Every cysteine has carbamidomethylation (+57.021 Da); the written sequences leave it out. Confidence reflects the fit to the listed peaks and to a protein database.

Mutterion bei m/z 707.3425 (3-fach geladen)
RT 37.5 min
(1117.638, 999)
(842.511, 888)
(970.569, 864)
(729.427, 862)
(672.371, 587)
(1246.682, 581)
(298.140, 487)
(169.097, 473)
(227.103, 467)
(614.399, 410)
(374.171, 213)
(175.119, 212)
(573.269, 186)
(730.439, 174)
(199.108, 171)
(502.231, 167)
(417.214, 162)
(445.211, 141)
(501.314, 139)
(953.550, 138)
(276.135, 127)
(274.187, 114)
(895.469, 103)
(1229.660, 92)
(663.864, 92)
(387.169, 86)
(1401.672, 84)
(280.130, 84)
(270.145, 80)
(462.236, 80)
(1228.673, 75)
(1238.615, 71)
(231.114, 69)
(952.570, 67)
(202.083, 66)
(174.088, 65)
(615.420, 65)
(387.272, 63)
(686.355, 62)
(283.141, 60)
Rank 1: NSVTSMVYDDIYLYTAHK, uncertain
Fragment ions: 895.469 y7, 1238.615 y10, 1401.672 y11, 202.083 b2, 283.141 b3-18, 174.088 a2
Looks chimeric with: APEFQIDLNIVR [z=2] - 169.097 b2, 175.119 y1, 274.187 y2, 298.140 b3, 387.272 y3, 445.211 b4, 501.314 y4, 573.269 b5, 614.399 y5, 686.355 b6, 729.427 y6, 842.511 y7, 970.569 y8, 1117.638 y9, 1246.682 y10

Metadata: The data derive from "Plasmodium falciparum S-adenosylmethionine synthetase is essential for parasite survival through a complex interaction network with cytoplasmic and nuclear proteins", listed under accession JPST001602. The sample: organism: Plasmodium falciparum; strain: NF54; extract: streptavidin pull-down of biotinylated proteins; method: nanoLC-MS/MS Orbitrap Exploris 480 DDA positive mode. Digest: trypsin. The experiment used HCD for fragmentation.